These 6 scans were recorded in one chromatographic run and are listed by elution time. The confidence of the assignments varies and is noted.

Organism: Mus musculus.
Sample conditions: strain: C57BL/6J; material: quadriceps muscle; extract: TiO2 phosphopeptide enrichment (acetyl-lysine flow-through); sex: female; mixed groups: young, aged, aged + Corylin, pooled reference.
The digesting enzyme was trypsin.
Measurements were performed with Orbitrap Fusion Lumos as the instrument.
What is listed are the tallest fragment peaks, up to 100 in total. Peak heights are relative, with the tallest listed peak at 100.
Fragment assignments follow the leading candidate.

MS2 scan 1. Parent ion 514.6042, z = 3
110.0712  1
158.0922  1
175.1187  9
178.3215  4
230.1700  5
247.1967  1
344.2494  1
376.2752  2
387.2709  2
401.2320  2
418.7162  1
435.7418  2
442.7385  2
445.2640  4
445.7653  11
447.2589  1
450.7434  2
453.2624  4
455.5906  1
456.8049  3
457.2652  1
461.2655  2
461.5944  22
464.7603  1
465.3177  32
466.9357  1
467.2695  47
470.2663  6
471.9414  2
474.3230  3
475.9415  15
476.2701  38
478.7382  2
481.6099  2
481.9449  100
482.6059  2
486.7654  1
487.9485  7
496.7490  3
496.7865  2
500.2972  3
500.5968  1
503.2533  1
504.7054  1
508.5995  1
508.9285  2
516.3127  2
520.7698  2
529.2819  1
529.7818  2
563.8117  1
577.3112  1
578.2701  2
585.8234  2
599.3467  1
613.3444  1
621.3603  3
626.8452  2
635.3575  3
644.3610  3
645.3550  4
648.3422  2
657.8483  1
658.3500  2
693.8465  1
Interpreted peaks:
175.1187	y_1 +R
387.2709	y_3 +LV
516.3127	y_4 +E
645.3550	y_5 +E
401.2320	y_6^2 +R
578.2701	b_7^2
158.0922	y_1-NH3
435.7418	y_7-H3PO4^2
529.7818	y_9-H3PO4^2
464.7603	b_6-H3PO4^2
529.2819	b_7-H3PO4^2
585.8234	b_8-H3PO4^2
635.3575	b_9-H3PO4^2
481.9449	prec-H3PO4^3
508.5995	prec-H2O^3
508.9285	prec-NH3^3
230.1700	intact tag
Candidate: [TMT6plex]-RSTS[Phospho]REELVR (70%); [TMT6plex]-RS[Phospho]TSREELVR (20%); [TMT6plex]-RST[Phospho]SREELVR (5%)
Too few site-determining ions to place the modification firmly.

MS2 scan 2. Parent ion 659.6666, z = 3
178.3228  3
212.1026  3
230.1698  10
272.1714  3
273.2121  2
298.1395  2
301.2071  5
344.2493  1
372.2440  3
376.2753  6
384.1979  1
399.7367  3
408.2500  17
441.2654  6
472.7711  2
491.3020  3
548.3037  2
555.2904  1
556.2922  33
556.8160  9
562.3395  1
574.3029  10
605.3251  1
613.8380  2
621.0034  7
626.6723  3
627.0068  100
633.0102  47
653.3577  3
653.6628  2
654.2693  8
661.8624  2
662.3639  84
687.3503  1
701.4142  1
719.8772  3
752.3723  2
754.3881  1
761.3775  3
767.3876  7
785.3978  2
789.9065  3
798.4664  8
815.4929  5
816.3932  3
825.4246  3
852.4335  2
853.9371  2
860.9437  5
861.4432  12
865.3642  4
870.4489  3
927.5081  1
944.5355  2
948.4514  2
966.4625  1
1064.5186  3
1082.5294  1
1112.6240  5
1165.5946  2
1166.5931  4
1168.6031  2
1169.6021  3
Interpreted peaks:
376.2753	y_1 +K[TMT6plex]
491.3020	y_2 +D
815.4929	y_5 +PAR
408.2500	y_5^2
944.5355	y_6 +E
472.7711	y_6^2
1112.6240	y_8 +PA
556.8160	y_8^2
613.8380	y_9^2 +N
662.3639	y_10^2 +P
719.8772	y_11^2 +D
301.2071	b_1 +[TMT6plex]-A
372.2440	b_2 +A
654.2693	b_4 +S[Phospho]D
865.3642	b_6 +PN
701.4142	y_4-NH3
798.4664	y_5-NH3
399.7367	y_5-NH3^2
927.5081	y_6-NH3
548.3037	y_8-NH3^2
605.3251	y_9-NH3^2
754.3881	y_12-H3PO4^2
789.9065	y_13-H3PO4^2
441.2654	b_3-H3PO4
556.2922	b_4-H3PO4
767.3876	b_6-H3PO4
1064.5186	b_9-H3PO4
752.3723	b_13-H3PO4^2
273.2121	a_1
344.2493	a_2
627.0068	prec-H3PO4^3
653.6628	prec-H2O^3
212.1026	internal PN
298.1395	internal PAE
230.1698	intact tag
Candidate: [TMT6plex]-AAS[Phospho]DPNPAEPARDK[TMT6plex] (98%)

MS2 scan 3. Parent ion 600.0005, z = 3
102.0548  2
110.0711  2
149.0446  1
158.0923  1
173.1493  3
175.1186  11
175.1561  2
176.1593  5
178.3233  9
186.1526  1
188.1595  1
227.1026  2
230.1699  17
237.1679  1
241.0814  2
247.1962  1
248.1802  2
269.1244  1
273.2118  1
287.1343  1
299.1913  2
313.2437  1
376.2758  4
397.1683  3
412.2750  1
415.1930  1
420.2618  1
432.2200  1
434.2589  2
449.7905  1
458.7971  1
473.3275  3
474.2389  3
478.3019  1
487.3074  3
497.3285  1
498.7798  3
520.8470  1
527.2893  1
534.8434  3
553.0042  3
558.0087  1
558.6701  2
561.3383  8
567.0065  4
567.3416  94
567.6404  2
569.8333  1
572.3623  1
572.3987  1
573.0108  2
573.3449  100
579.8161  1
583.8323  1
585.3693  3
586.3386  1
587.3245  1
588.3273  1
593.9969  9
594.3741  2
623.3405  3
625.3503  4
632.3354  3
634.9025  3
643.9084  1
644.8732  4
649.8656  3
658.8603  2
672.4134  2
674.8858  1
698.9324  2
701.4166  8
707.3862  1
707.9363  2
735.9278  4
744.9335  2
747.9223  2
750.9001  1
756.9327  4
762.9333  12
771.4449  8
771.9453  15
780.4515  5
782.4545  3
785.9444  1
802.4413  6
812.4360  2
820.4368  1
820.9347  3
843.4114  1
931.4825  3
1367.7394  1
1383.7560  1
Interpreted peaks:
175.1186	y_1 +R
432.2200	y_3 +QE
632.3354	y_5 +TV
802.4413	y_7 +GL
931.4825	y_8 +E
644.8732	y_9^2 +K[TMT6plex]
701.4166	y_10^2 +L
397.1683	b_1 +[TMT6plex]-S[Phospho]
434.2589	b_3^2 +LK[TMT6plex]
498.7798	b_4^2 +E
527.2893	b_5^2 +G
583.8323	b_6^2 +L
747.9223	b_9^2 +TVQ
812.4360	b_10^2 +E
158.0923	y_1-NH3
287.1343	y_2-NH3
415.1930	y_3-NH3
412.2750	b_2-H3PO4
449.7905	b_4-H3PO4^2
478.3019	b_5-H3PO4^2
534.8434	b_6-H3PO4^2
585.3693	b_7-H3PO4^2
625.3503	b_7-H2O^2
634.9025	b_8-H3PO4^2
674.8858	b_8-H2O^2
698.9324	b_9-H3PO4^2
567.3416	prec-H3PO4^3
593.9969	prec-H2O^3
102.0548	immonium E
230.1699	intact tag
Candidate: [TMT6plex]-S[Phospho]LK[TMT6plex]EGLTVQER (99%)

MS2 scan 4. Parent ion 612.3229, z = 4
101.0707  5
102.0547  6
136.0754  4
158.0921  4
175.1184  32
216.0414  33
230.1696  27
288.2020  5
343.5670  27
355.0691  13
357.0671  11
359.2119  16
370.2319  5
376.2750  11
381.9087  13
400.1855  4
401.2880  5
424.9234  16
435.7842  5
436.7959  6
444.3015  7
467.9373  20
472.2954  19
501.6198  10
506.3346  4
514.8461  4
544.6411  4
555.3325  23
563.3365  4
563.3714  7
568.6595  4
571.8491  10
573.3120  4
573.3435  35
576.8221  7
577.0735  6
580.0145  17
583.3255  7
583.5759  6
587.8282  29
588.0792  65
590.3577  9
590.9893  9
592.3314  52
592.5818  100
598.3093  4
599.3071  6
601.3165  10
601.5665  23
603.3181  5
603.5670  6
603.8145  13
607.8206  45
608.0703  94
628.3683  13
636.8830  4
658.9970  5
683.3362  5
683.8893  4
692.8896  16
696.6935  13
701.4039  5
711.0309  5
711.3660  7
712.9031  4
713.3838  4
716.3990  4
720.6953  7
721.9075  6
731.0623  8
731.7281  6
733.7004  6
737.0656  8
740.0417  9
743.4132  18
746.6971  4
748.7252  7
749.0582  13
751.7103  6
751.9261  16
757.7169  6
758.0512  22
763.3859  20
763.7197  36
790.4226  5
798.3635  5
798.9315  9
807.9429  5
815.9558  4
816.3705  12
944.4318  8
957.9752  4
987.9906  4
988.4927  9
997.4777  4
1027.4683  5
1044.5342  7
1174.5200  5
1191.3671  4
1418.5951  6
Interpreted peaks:
175.1184	y_1 +R
288.2020	y_2 +L
401.2880	y_3 +I
436.7959	y_5^2 +K[TMT6plex]N
514.8461	y_6^2 +R
343.5670	y_6^3
381.9087	y_7^3 +D
636.8830	y_8^2 +E
424.9234	y_8^3
701.4039	y_9^2 +E
467.9373	y_9^3
751.9261	y_10^2 +T
501.6198	y_10^3
815.9558	y_11^2 +Q
987.9906	y_13^2 +TY[Phospho]
658.9970	y_13^3
1044.5342	y_14^2 +L
696.6935	y_14^3
359.2119	b_1 +[TMT6plex]-E
472.2954	b_2 +L
573.3435	b_3 +T
816.3705	b_4 +Y[Phospho]
944.4318	b_5 +Q
1174.5200	b_7 +TE
1418.5951	b_9 +ED
758.0512	b_14^3
158.0921	y_1-NH3
506.3346	y_6-NH3^2
628.3683	y_8-NH3^2
692.8896	y_9-NH3^2
743.4132	y_10-NH3^2
555.3325	b_3-H2O
798.3635	b_4-H2O
1027.4683	b_6-H2O
444.3015	a_2
587.8282	prec-H3PO4^4
607.8206	prec-H2O^4
608.0703	prec-NH3^4
101.0707	immonium Q
102.0547	immonium E
136.0754	immonium Y
216.0414	immonium Y(ph)
230.1696	intact tag
588.0792	prec-H3PO4^4 isotope
988.4927	y_13^2 isotope
Candidate: [TMT6plex]-ELTY[Phospho]QTEEDRK[TMT6plex]NILR (50%); [TMT6plex]-ELTY[Phospho]QTEEDRK[TMT6plex]NLLR (50%)
Mass alone cannot separate the I and L versions.

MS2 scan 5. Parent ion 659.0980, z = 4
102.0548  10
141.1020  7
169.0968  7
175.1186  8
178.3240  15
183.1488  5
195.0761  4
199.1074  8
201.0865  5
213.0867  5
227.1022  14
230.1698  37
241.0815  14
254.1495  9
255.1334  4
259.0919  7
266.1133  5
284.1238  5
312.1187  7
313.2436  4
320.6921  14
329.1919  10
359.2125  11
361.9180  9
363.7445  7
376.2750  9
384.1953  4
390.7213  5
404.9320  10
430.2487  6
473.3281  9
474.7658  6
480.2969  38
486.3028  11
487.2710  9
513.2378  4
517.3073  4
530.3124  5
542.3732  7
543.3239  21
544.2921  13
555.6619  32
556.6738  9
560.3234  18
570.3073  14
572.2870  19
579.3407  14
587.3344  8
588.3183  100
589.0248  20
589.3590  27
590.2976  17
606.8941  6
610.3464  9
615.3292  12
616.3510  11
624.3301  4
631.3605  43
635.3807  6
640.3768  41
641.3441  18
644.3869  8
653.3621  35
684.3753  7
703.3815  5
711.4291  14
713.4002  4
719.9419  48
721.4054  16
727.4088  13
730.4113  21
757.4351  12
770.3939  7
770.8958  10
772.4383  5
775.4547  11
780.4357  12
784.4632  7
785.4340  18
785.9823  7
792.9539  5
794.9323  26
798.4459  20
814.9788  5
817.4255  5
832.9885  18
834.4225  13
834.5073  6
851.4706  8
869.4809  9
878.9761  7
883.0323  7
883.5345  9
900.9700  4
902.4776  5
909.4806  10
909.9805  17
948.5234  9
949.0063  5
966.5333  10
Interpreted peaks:
175.1186	y_1 +R
486.3028	y_4 +PTL
543.3239	y_5 +G
640.3768	y_6 +P
320.6921	y_6^2
590.2976	b_4
703.3815	b_5 +I
817.4255	b_6 +N
644.3869	b_8^2 +LK[TMT6plex]
730.4113	b_10^2 +GD
780.4357	y_8-H3PO4
390.7213	y_8-H3PO4^2
851.4706	y_9-H3PO4
948.5234	y_10-H3PO4
474.7658	y_10-H3PO4^2
572.2870	b_4-H2O
635.3807	b_8-H2O^2
721.4054	b_10-H2O^2
785.4340	b_11-H2O^2
869.4809	b_13-H2O^2
530.3124	internal K[TMT6plex]GD
230.1698	intact tag
Candidate: [TMT6plex]-SASDINLK[TMT6plex]GDQPAAS[Phospho]PGPTLR (65%); [TMT6plex]-SAS[Phospho]DINLK[TMT6plex]GDQPAASPGPTLR (20%); [TMT6plex]-S[Phospho]ASDINLK[TMT6plex]GDQPAASPGPTLR (15%)
Too few site-determining ions to place the modification firmly.

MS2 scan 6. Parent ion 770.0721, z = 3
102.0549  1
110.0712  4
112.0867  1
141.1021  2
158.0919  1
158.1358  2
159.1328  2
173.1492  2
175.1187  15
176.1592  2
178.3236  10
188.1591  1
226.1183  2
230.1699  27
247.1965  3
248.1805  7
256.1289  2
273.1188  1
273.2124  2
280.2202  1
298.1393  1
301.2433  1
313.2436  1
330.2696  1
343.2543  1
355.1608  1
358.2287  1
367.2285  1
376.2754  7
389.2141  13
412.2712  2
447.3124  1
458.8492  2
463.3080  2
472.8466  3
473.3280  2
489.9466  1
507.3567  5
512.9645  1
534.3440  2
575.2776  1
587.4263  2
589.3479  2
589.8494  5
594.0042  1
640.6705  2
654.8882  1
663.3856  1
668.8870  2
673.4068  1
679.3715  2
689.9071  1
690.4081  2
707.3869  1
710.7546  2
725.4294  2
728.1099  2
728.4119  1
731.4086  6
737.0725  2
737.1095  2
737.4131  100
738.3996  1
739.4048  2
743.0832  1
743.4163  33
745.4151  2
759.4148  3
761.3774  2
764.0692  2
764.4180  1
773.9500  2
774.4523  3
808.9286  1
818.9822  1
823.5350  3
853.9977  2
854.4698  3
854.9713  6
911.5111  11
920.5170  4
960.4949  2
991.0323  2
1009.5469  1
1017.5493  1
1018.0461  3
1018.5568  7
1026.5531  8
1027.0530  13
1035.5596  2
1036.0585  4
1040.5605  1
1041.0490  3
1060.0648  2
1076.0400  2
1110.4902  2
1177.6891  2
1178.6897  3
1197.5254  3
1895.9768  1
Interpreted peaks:
175.1187	y_1 +R
389.2141	y_3 +VD
575.2776	y_5 +AD
761.3774	y_7 +SV
1110.4902	y_10 +C[Methylthio]SL
1197.5254	y_11 +S
587.4263	b_1 +[TMT6plex]-K[TMT6plex]
472.8466	b_2^2 +K[TMT6plex]
960.4949	b_11^2
158.0919	y_1-NH3
273.1188	y_2-NH3
507.3567	b_3-H3PO4^2
668.8870	b_6-H3PO4^2
725.4294	b_7-H3PO4^2
808.9286	b_8-H2O^2
853.9977	b_10-H3PO4^2
911.5111	b_11-H3PO4^2
1018.5568	b_13-H3PO4^2
737.4131	prec-H3PO4^3
764.0692	prec-H2O^3
112.0867	immonium R-NH3
230.1699	intact tag
Candidate: [TMT6plex]-K[TMT6plex]K[TMT6plex]S[Phospho]SC[Methylthio]SLSVADVDR (98%)